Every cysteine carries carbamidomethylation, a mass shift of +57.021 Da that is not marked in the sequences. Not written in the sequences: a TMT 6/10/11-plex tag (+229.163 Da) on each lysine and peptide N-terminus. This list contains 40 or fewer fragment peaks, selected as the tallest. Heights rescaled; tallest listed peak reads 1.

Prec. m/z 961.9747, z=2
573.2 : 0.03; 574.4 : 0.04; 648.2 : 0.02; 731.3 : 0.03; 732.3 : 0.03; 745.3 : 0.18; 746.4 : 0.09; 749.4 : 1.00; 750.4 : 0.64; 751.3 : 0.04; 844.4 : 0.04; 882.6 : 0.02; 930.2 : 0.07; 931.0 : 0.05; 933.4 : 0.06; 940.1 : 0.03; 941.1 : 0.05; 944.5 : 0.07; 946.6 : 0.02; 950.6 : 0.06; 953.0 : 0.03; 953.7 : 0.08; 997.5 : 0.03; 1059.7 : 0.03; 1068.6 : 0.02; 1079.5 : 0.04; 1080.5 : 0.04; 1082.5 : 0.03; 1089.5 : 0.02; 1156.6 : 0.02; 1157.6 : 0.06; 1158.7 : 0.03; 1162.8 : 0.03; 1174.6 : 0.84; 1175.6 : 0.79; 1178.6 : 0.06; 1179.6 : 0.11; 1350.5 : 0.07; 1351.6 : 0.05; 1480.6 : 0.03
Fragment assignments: 749.4 -> y6+, 1079.5 -> y9+ +NTD, 1178.6 -> y10+ +V, 573.2 -> b3+ +TLE, 745.3 -> b5+ +GD, 844.4 -> b6+ +V, 1059.7 -> b8+ +NT, 1174.6 -> b9+ +D, 732.3 -> y6-NH3+, 1156.6 -> b9-H2O+, 1157.6 -> b9-NH3+, 953.0 -> p-H2O++, 746.4 -> b5+ isotope, 1158.7 -> b9-NH3+ isotope, 1175.6 -> b9+ isotope
Candidate: TLEGDVNTDPWAGYR
Certainty: 0.90
Formula: C82[13C]4H128N21[15N]O28
Calculated monoisotopic mass: 1921.9373 Da
Error: -1.3 ppm
Bonds covered: 5 of 14
Precursor neutral mass: 1921.935 Da
Termini: one end was not made by the enzyme
Residues the ladder does not order: T1-E3, G4-D5, N7-T8, P10-R15

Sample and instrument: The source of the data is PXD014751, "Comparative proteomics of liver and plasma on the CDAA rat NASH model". This one is from Rattus norvegicus. Recorded for this sample: strain: Han Wistar (RjHan:WI); time: 12 weeks on diet; diet: CDAA and CSAA animals mixed in one TMT plex. enzyme=trypsin. Spectra from Orbitrap Fusion Lumos, fragmentation method CID. MS2 resolution: low (0.5 m/z tolerance).